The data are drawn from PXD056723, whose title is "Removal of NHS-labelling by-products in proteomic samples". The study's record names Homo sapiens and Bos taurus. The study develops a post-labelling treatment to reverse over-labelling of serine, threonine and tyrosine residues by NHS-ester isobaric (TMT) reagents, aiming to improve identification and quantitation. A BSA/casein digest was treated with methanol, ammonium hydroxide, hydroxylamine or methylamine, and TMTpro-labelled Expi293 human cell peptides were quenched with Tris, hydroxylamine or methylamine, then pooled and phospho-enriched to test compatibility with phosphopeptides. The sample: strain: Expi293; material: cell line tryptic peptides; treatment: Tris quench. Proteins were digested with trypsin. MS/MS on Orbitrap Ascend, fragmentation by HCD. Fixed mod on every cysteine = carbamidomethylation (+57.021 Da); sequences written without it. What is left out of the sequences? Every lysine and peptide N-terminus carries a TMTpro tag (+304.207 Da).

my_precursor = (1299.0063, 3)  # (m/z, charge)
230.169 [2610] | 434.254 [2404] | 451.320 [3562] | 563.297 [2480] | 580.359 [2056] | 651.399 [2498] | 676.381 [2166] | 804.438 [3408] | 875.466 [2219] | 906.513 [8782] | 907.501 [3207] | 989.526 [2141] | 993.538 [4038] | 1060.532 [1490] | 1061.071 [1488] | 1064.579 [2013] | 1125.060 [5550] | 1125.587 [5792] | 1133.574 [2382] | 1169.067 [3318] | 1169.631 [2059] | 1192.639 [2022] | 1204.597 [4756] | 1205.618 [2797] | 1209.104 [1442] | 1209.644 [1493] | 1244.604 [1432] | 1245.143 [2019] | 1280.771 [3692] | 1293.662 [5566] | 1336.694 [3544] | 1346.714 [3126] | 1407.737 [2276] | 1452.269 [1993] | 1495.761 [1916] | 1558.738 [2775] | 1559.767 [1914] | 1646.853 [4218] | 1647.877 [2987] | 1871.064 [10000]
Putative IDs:
1. EELQANGSAPAADKEEPAAAGSGAASPSAAEK: 0.99
Elemental formula: C146[13C]21H271N39[15N]6O60
Precursor mass error: -2.4 ppm
Explained intensity: 54%
Bonds covered: 21 of 31
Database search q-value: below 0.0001
Protein match: Myristoylated alanine-rich C-kinase substrate (MARCKS, P29966)
Protein positions: 56-87
Taxon: Homo sapiens
Order taken from the database: G7-S8, P10-D13, K14-E15, P17-A18, G21-S22, G23-A24, P27-A29
Identified fragments: 906.51 = y6; 1125.06 = b16^2; 1204.60 = b9; 1646.85 = y16; 993.54 = y7; 451.32 = y1; 1336.69 = y12; 804.44 = b4; 1558.74 = b13; 651.40 = y3; 563.30 = b2; 434.25 = b1; 1133.57 = b8; 1407.74 = y13; 875.47 = b5; 676.38 = b3; 989.53 = b6; 580.36 = y2; 1192.64 = y10; 1064.58 = y8; 1060.53 = b15^2; 1209.10 = b18^2